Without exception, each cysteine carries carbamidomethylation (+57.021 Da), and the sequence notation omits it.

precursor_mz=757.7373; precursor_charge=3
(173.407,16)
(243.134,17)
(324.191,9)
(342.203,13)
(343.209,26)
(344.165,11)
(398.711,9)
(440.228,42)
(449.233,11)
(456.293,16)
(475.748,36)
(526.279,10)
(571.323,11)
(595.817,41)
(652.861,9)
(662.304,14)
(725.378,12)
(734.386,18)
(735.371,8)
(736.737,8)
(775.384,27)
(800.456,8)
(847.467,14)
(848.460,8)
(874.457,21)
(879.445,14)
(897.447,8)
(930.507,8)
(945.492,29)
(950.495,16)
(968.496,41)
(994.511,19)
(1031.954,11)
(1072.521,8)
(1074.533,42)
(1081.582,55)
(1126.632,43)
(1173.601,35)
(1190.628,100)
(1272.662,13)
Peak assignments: {"y3": 343.209, "y4": 456.293, "y5": 571.323, "y6": 734.386, "y7": 847.467, "y8": 994.511, "y10": 1190.628, "y10²⁺": 595.817, "b5": 526.279, "b7": 725.378, "b8²⁺": 398.711, "b9": 897.447, "b9²⁺": 449.233, "b10": 968.496, "b11": 1081.582, "y8-CH4SO": 930.507, "y10-CH4SO": 1126.632, "y10-NH3": 1173.601, "b9-H2O": 879.445, "b9-H2O²⁺": 440.228, "b10-H2O": 950.495, "b10-H2O²⁺": 475.748, "internal PVM(+15.99)": 344.165}
Ranking:
1. HFGAIAQATALPVM(+15.99)LYDIPAR | confident
Modified residues: oxidation on M14
Formula: C104H163N27O28S
Mass error: +0.8 ppm
Share of listed intensity explained: 69%
Bond coverage: 12 of 20
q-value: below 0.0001
From protein: 4-hydroxy-tetrahydrodipicolinate synthase (dapA1, A0A0D8FWS0)
Residues: 119-139
Taxon: Ferrimicrobium acidiphilum
Observed mass: 2270.190 Da
Order not fixed by the main ion series: H1-I5, A6-Q7, P12-V13, P19-R21

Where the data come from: This one is from Ferrimicrobium acidiphilum DSM 19497. Conditions of this sample: strain: DSM 19497; material: cells. Digestion of the proteins employed trypsin. Acquired on Orbitrap Fusion with HCD.